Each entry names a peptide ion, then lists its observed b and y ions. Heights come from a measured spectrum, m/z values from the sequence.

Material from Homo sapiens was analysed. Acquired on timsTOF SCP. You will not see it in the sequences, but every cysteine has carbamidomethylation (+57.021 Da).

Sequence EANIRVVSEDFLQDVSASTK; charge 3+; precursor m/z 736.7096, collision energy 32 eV
557.28: 999 (b10++)
474.75: 937 (y9++)
707.36: 765 (y7)
835.42: 730 (y8)
687.36: 671 (b12++)
751.39: 613 (b13++)
592.33: 609 (y6)
948.50: 593 (y9)
630.81: 589 (b11++)
1113.55: 527 (b10)
493.26: 515 (y5)
342.20: 472 (b6++)
418.21: 464 (y8++)
584.32: 449 (b5)
406.23: 418 (y4)
548.29: 394 (y10++)
713.84: 379 (y13++)
1031.51: 367 (b19++)
335.19: 363 (y3)
499.77: 359 (b9++)
808.90: 316 (b14++)
315.13: 304 (b3)
683.38: 250 (b6)
1095.57: 203 (y10)
869.48: 140 (b8)
1260.62: 133 (b11)
782.45: 129 (b7)
1373.71: 101 (b12)

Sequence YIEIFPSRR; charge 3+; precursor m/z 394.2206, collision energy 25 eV
452.75: 999 (y7++)
509.30: 616 (y8++)
331.69: 607 (y5++)
277.15: 593 (b2)
258.16: 527 (y4++)
388.23: 323 (y6++)
515.30: 275 (y4)
775.46: 218 (y6)
418.25: 169 (y3)
662.37: 132 (y5)

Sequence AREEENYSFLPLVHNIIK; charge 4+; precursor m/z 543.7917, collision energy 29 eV
467.30: 999 (y8++)
729.32: 870 (b6)
365.16: 699 (b6++)
308.14: 668 (b5++)
640.89: 643 (y11++)
418.77: 576 (y7++)
523.84: 539 (y9++)
615.27: 502 (b5)
933.59: 441 (y8)
908.49: 411 (y15++)
260.20: 380 (y2)
892.38: 374 (b7)
357.19: 368 (b3)
486.23: 368 (b4)
723.45: 362 (y6)
979.41: 227 (b8)
836.54: 196 (y7)

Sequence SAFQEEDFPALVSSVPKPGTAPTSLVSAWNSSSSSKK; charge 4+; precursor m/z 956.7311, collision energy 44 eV
536.30: 999 (y5)
434.20: 788 (b4)
1081.53: 726 (y10)
362.24: 718 (y3)
563.25: 710 (b5)
692.29: 640 (b6)
1168.56: 570 (y11)
623.34: 453 (y6)
807.32: 437 (b7)
306.14: 382 (b3)
1435.77: 375 (y29++)
1267.63: 343 (y12)
710.37: 180 (y7)

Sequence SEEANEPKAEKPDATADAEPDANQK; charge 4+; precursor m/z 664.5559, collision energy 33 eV
460.25: 999 (y4)
346.12: 759 (b3)
672.33: 666 (y6)
872.41: 525 (y8)
336.67: 484 (y6++)
1159.52: 411 (y11)
575.28: 364 (y5)
748.85: 234 (b14++)

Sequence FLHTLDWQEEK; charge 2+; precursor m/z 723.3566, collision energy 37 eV
499.27: 999 (b4)
533.26: 547 (y4)
405.20: 533 (y3)
398.22: 452 (b3)
947.45: 429 (y7)
727.38: 410 (b6)
719.34: 396 (y5)
612.35: 372 (b5)
834.36: 353 (y6)
1048.49: 325 (y8)
261.16: 302 (b2)
913.46: 288 (b7)
1185.55: 221 (y9)
1170.56: 207 (b9)

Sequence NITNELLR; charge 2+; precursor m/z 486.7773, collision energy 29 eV
745.42: 999 (y6)
644.37: 508 (y5)
401.29: 491 (y3)
329.18: 448 (b3)
858.50: 328 (y7)
288.20: 317 (y2)
530.33: 235 (y4)

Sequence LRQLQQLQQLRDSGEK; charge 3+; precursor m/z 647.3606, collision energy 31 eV
384.23: 999 (b6++)
897.48: 949 (b15++)
880.54: 898 (b7)
440.77: 865 (b7++)
639.39: 865 (b5)
568.83: 814 (b9++)
587.31: 798 (y10++)
420.21: 739 (y4)
835.94: 672 (y14++)
1060.54: 672 (y9)
715.37: 630 (y12++)
767.45: 579 (b6)
760.94: 562 (b12++)
832.96: 512 (b14++)
511.34: 479 (b4)
804.42: 201 (y7)
932.48: 185 (y8)